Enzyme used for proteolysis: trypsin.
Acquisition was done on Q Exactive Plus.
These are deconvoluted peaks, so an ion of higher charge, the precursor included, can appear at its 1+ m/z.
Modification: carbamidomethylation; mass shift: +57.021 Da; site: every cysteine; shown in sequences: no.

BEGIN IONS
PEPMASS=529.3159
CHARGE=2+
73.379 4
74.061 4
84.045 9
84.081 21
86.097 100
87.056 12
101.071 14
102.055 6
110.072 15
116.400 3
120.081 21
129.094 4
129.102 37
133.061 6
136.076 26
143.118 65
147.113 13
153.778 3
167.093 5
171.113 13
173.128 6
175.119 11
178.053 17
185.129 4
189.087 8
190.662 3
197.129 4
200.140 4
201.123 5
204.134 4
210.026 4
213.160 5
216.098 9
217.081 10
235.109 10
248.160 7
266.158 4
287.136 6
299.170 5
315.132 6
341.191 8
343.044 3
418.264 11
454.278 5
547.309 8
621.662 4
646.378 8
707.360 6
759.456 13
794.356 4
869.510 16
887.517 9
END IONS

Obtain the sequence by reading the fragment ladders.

With m/z 529.3159 and charge 2+, the precursor has a neutral mass of 1056.617 Da.

We read the y series from the C-terminus, starting from water plus a proton (19.018):
y1 147.113: +128.095 = K
y2 248.160: +101.047 = T
y4 418.264: +170.104 = a mass that would fit A + V, or G + L/I
y5 547.309: +129.045 = E
y6 646.378: +99.069 = V
y7 759.456: +113.078 = L/I
y8 887.517: +128.061 = Q
Last y -> MH+ (whole peptide): 170.11 = a mass that would fit A + V, or G + L/I

From the N-terminus, the b series, with one proton (1.007) as its origin:
b2 171.113: +170.106 = a mass that would fit A + V, or G + L/I
b3 299.170: +128.057 = Q

Result: <170.106>QLVE<170.104>TK, incomplete where a mass is shown. Mass does not tell L from I, so L stands for either.

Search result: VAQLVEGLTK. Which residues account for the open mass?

170.106 Da is VA, whose residues add up to 170.106.
170.104 Da is GL, whose residues add up to 170.106.
Calculated mass 1056.618 Da; observed 1056.617 Da.

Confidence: 99%
Explained peaks:
| m/z | ion |
|---|---|
| 147.11 | y1 |
| 248.16 | y2 |
| 418.26 | y4 |
| 547.31 | y5 |
| 646.38 | y6 |
| 759.46 | y7 |
| 887.52 | y8 |
| 171.11 | b2 |
| 299.17 | b3 |
| 129.10 | y1-H2O |
| 869.51 | y8-H2O |
| 143.12 | a2 |
| 213.16 | int LV |
| 74.06 | immonium T |
| 84.05 | immonium E-H2O |
| 84.08 | immonium K-NH3 |
| 86.10 | immonium L/I |
| 101.07 | immonium Q |
| 102.06 | immonium E |